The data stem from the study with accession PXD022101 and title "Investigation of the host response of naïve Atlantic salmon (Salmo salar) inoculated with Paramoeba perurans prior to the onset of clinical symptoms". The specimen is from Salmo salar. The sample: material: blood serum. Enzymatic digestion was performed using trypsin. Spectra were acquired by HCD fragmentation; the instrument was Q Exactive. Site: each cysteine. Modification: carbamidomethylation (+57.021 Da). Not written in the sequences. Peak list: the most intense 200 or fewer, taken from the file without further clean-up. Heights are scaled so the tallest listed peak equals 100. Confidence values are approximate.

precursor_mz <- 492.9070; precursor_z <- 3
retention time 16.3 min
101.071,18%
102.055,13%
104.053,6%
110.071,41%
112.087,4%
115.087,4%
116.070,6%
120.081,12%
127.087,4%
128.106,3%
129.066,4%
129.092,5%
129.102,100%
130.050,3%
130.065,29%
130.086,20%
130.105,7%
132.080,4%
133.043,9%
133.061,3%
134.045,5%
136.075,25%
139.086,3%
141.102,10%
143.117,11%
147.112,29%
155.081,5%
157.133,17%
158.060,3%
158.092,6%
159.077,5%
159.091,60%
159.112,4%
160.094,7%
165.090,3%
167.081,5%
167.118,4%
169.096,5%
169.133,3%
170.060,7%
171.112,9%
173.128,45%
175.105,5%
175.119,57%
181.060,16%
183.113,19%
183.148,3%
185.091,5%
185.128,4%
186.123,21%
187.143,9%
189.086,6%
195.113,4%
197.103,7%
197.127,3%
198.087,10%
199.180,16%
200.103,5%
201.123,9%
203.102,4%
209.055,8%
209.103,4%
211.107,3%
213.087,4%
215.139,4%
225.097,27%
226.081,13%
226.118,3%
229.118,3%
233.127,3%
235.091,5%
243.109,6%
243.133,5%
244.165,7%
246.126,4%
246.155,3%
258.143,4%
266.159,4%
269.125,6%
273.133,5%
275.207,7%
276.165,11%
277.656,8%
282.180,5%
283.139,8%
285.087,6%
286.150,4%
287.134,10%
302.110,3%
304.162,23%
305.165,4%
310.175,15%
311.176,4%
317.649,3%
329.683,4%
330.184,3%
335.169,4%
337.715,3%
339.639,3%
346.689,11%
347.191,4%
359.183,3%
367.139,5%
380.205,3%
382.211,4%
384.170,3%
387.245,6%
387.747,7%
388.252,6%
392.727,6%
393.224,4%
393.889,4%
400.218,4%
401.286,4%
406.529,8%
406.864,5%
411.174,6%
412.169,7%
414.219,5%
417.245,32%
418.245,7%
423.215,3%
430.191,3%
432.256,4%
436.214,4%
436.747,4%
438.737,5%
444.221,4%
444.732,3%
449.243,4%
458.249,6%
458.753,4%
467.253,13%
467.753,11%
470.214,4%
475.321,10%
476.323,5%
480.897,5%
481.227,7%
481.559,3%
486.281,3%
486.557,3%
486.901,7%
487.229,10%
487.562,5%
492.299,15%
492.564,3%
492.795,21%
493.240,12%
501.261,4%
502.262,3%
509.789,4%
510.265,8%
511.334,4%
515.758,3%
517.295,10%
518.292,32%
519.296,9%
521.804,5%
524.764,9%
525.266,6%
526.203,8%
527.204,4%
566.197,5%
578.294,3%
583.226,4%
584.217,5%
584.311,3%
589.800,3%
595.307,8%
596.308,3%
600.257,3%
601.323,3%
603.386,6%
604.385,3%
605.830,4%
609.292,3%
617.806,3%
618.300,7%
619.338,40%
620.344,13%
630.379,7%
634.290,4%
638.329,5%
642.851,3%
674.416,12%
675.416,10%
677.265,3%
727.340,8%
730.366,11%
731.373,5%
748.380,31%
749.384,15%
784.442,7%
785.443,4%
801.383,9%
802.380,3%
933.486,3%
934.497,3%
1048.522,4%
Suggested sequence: QNWDGKETTIER
Posterior probability: 99%
Modified residues: none
Formula: C62H97N19O23
Explained intensity: 35%
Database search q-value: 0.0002
Protein match: Fatty acid-binding protein, heart (FABPH, B5XCV0)
Protein positions: 97-108
Protein's organism: Salmo salar
Precursor neutral mass: 1475.699 Da
Residues the ladder does not order: Q1-N2
Fragment matches: 175.119 y1, 304.162 y2, 417.245 y3, 518.292 y4, 619.338 y5, 310.175 y5^2, 748.380 y6, 438.737 y7^2, 933.486 y8, 467.253 y8^2, 1048.522 y9, 524.764 y9^2, 617.806 y10^2, 243.109 b2, 158.092 y1-NH3, 286.150 y2-H2O, 287.134 y2-NH3, 400.218 y3-NH3, 501.261 y4-NH3, 601.323 y5-H2O, 730.366 y6-H2O, 458.249 y8-H2O^2, 515.758 y9-H2O^2, 609.292 y10-NH3^2, 225.097 b2-H2O, 226.081 b2-NH3, 411.174 b3-H2O, 526.203 b4-H2O, 583.226 b5-H2O, 584.217 b5-NH3, 101.071 a1, 486.901 parent-H2O^3, 487.229 parent-NH3^3, 430.191 int. DGKE, 102.055 E immonium, 112.087 R-NH3 immonium, 159.091 W immonium, 160.094 W immonium M+1, 305.165 y2 M+1, 418.245 y3 M+1, 458.753 y8-H2O^2 M+1, 467.753 y8^2 M+1, 487.562 parent-NH3^3 M+1, 519.296 y4 M+1, 525.266 y9^2 M+1, 527.204 b4-H2O M+1, 620.344 y5 M+1, 731.373 y6-H2O M+1, 749.384 y6 M+1, 934.497 y8 M+1